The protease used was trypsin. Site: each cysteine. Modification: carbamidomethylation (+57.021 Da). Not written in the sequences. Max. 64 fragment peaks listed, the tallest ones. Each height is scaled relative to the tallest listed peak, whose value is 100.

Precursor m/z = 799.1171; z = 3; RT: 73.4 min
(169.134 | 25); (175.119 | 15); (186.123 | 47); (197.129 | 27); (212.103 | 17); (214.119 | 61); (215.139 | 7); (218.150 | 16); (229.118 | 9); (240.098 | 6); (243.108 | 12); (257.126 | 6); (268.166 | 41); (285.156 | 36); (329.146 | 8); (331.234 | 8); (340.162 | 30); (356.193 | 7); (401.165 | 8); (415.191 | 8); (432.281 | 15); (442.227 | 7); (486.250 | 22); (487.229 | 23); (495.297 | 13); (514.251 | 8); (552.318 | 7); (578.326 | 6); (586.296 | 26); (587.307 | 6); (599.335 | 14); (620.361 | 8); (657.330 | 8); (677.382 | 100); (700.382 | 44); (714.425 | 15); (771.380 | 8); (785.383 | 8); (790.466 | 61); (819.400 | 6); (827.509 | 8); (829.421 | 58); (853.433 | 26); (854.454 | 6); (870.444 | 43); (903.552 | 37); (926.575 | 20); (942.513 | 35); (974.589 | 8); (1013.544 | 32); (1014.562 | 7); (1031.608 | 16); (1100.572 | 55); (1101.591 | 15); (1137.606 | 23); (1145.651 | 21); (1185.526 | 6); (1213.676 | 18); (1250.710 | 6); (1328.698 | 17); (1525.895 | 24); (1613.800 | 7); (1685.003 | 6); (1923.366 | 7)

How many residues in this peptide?
Number of residues: 24.

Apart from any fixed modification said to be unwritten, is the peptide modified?
No reportable modification.

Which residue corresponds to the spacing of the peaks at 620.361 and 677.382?
A residue mass of 57.021, that of glycine (G), matches the observed gap of 57.021.

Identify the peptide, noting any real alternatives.
1) NVAPNQFVPVALNGALIGSTTIAK, confident

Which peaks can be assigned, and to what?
[(169.134, "internal VP-CO"), (186.123, "a2"), (197.129, "internal VP"), (212.103, "internal PN"), (214.119, "b2"), (215.139, "internal TI"), (218.150, "y2"), (243.108, "internal NQ"), (268.166, "internal VAP"), (285.156, "b3"), (331.234, "y3"), (340.162, "internal PNQ"), (356.193, "internal ALNG"), (432.281, "y4"), (487.229, "internal PNQF"), (495.297, "internal PVALN"), (552.318, "internal PVALNG"), (586.296, "internal PNQFV"), (587.307, "internal PNQFV isotope"), (620.361, "y6"), (677.382, "y7"), (771.380, "b7"), (790.466, "y8"), (870.444, "b8"), (903.552, "y9"), (974.589, "y10"), (1031.608, "y11"), (1137.606, "b11"), (1145.651, "y12"), (1525.895, "y16")]